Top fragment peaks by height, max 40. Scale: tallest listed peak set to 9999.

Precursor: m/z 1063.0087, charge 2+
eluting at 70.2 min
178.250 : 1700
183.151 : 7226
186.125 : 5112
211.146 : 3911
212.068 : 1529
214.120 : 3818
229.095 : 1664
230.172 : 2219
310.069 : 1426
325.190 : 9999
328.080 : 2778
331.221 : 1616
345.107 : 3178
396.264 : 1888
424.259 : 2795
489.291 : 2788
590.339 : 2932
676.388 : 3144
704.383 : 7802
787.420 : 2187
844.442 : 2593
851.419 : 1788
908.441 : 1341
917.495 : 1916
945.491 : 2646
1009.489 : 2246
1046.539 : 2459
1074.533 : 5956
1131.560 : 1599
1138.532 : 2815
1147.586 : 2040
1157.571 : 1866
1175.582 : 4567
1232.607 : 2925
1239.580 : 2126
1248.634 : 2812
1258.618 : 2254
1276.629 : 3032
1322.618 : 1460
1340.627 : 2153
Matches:
- (+229.16)-TGTTNM(+15.99)GTETTPINVNND [firm, 99%]
Modifications: a TMT 6/10/11-plex tag on the N-terminus and oxidation on M6
Calculated monoisotopic mass: 2123.9844 Da
Precursor mass error: +8.7 ppm
Bond coverage: 10 of 17
Source protein: Putative cell wall binding repeat 2-containing protein (Dhaf_4483, B8FWI6)
Organism: Desulfitobacterium hafniense
Observed mass: 2124.003 Da
Peak identities:
  331.221 b1
  489.291 b3
  590.339 b4
  704.383 b5
  851.419 b6
  908.441 b7
  1009.489 b8
  1138.532 b9
  1239.580 b10
  1340.627 b11
  345.107 y3-NH3
  787.420 b6-CH4SO
  844.442 b7-CH4SO
  945.491 b8-CH4SO
  1074.533 b9-CH4SO
  1175.582 b10-CH4SO
  1276.629 b11-CH4SO
  1322.618 b11-H2O
  676.388 a5
  325.190 PIN internal
  424.259 PINV internal
  230.172 intact tag

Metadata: Source organism: Desulfitobacterium hafniense DCB-2. The sample: strain: DCB-2; material: cells; extract: OFF-Gel peptide fraction; fraction: 02. The proteins were cleaved with trypsin. The spectra come from Orbitrap Fusion Lumos, and fragmentation was by HCD.